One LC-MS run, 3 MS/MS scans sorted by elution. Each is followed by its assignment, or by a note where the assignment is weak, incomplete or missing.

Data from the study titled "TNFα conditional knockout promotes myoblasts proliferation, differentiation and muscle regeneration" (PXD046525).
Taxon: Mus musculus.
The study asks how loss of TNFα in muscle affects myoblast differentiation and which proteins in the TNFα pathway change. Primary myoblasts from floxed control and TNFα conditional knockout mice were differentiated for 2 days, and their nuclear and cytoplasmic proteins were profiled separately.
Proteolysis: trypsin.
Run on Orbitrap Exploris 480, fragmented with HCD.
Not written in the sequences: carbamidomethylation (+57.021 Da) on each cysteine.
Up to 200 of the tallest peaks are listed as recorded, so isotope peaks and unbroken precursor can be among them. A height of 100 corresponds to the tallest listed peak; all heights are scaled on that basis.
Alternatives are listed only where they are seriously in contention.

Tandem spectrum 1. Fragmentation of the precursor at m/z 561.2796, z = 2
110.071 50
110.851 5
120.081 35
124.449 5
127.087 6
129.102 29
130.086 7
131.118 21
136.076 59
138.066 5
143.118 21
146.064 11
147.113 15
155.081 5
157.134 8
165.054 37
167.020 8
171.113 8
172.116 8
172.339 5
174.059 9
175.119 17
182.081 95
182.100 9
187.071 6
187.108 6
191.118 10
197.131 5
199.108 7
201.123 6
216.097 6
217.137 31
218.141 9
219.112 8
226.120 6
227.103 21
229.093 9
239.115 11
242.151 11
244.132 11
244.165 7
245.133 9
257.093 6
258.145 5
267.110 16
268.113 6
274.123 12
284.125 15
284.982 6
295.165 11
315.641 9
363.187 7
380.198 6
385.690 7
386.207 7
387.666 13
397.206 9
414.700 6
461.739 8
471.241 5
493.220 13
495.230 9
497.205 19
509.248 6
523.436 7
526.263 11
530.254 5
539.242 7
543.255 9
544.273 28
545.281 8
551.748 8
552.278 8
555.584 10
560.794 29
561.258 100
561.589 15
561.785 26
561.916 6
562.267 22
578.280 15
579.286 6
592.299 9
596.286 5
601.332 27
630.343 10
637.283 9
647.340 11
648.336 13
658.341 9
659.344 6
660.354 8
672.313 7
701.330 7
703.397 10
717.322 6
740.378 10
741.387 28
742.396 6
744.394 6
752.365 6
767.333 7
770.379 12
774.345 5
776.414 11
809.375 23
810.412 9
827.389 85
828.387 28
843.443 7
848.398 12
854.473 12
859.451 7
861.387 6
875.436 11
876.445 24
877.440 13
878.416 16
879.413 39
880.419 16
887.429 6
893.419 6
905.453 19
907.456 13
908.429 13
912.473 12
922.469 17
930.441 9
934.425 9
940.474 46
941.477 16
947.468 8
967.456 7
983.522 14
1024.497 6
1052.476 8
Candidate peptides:
1. KQEGTPEGLY - 98%
Modifications: none; Calculated monoisotopic mass: 1120.5401 Da; Protein: 26S proteasome regulatory subunit 4 (Psmc1, P62192)
Peak assignments: 182.081 -> y(1); 827.389 -> b(8); 136.076 -> imm(Y); 940.474 -> b(9); 544.273 -> b(5); 828.387 -> b(8) isotope; 809.375 -> b(8)-H2O; 922.469 -> b(9)-H2O; 941.477 -> b(9) isotope; 578.280 -> y(5); 284.125 -> int. PEG; 912.473 -> a(9); 295.165 -> y(2); 526.263 -> b(5)-H2O; 397.206 -> int. PEGL; 461.739 -> b(9)-H2O^2+; 385.690 -> b(7)^2+; 386.207 -> b(3); 579.286 -> y(5) isotope

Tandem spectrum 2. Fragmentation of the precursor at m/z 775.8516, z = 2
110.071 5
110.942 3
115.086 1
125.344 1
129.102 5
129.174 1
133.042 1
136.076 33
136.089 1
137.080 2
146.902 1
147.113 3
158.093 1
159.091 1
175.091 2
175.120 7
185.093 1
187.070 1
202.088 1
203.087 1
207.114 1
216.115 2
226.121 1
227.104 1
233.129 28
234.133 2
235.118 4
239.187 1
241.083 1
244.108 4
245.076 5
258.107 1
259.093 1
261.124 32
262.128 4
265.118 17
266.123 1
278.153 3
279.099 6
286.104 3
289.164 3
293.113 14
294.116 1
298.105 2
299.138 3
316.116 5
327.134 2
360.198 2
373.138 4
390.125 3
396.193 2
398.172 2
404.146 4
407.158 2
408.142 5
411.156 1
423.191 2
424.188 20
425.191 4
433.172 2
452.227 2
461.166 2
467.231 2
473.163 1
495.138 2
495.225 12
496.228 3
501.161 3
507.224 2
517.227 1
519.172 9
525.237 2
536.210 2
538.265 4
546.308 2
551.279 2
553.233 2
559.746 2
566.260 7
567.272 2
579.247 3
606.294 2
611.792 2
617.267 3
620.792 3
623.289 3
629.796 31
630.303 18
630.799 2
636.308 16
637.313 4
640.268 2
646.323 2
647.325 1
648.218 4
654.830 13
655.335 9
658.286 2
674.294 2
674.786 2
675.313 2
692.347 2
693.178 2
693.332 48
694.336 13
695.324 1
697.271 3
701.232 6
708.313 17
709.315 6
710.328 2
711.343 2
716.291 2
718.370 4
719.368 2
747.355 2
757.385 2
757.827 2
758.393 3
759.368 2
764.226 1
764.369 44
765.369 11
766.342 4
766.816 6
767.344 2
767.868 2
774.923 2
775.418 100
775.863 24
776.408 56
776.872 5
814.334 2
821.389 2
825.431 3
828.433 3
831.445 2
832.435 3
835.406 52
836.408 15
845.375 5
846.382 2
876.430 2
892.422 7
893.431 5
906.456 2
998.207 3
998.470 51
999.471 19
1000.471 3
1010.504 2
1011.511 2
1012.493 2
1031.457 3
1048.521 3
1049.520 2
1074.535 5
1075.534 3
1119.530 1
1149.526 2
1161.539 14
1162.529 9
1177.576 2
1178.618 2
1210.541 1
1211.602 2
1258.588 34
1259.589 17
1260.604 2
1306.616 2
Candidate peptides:
1. YEPYYAAGPSYGGR - 99%
Modifications: none; Calculated monoisotopic mass: 1549.6838 Da; Protein: Lipoma-preferred partner homolog (Lpp, Q8BFW7)
Peak assignments: 835.406 -> y(9); 998.470 -> y(10); 693.332 -> y(7); 764.369 -> y(8); 1258.588 -> y(12); 136.076 -> imm(Y); 261.124 -> int. PY; 629.796 -> y(12)^2+; 233.129 -> int. PY-CO; 424.188 -> int. PYY; 999.471 -> y(10) isotope; 630.303 -> y(12)^2+ isotope; 265.118 -> a(2); 1259.589 -> y(12) isotope; 636.308 -> y(6); 836.408 -> y(9) isotope; 1161.539 -> y(11); 293.113 -> b(2); 694.336 -> y(7) isotope; 495.225 -> int. PYYA; 765.369 -> y(8) isotope; 566.260 -> int. PYYAA; 175.120 -> y(1); 262.128 -> int. PY isotope; 425.191 -> int. PYY isotope; 637.313 -> y(6) isotope; 1000.471 -> y(10) 2nd isotope; 620.792 -> y(12)-H2O^2+; 299.138 -> int. YY-CO; 289.164 -> y(3); 496.228 -> int. PYYA isotope; 716.291 -> b(5); 525.237 -> a(4); 137.080 -> imm(Y) isotope; 630.799 -> y(12)^2+ 2nd isotope; 327.134 -> int. YY; 398.172 -> int. YYA; 234.133 -> int. PY-CO isotope; 553.233 -> b(4); 452.227 -> y(4); 294.116 -> b(2) isotope; 227.104 -> int. EP; 266.123 -> a(2) isotope; 158.093 -> y(1)-NH3; 185.093 -> int. PS

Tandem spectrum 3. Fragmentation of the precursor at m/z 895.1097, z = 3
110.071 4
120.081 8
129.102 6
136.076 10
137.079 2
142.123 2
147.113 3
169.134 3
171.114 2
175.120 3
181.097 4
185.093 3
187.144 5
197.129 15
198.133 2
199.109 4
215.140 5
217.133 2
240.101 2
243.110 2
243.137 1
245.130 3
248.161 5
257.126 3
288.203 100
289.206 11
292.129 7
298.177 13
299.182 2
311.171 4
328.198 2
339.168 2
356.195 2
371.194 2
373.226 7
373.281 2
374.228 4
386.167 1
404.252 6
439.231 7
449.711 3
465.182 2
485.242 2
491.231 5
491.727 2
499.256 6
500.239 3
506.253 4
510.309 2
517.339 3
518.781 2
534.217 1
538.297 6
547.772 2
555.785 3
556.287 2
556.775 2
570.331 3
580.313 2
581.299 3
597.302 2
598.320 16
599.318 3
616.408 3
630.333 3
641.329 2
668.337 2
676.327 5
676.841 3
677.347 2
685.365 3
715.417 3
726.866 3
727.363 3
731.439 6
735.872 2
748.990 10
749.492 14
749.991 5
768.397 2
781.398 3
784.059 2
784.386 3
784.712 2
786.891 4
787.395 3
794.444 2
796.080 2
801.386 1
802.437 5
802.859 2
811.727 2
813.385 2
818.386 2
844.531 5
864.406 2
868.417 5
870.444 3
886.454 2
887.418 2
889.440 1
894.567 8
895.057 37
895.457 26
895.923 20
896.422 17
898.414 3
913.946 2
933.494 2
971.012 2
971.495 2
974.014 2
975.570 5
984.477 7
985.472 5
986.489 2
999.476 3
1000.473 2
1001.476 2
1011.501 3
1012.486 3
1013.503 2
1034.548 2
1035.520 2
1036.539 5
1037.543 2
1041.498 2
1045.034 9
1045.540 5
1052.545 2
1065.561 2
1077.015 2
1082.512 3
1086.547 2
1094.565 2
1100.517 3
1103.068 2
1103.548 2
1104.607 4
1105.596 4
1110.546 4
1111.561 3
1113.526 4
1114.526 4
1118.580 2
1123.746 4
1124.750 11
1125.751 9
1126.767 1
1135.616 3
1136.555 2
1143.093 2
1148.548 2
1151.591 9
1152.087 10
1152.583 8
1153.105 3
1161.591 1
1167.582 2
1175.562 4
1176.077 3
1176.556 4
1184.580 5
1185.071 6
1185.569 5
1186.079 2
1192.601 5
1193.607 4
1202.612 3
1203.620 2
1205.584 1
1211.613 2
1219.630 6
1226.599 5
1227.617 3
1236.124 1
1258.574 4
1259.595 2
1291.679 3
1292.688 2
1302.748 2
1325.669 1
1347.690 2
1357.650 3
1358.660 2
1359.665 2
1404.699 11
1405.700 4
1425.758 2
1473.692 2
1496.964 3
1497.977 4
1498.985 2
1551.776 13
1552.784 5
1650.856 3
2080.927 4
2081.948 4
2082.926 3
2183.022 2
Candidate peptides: unknown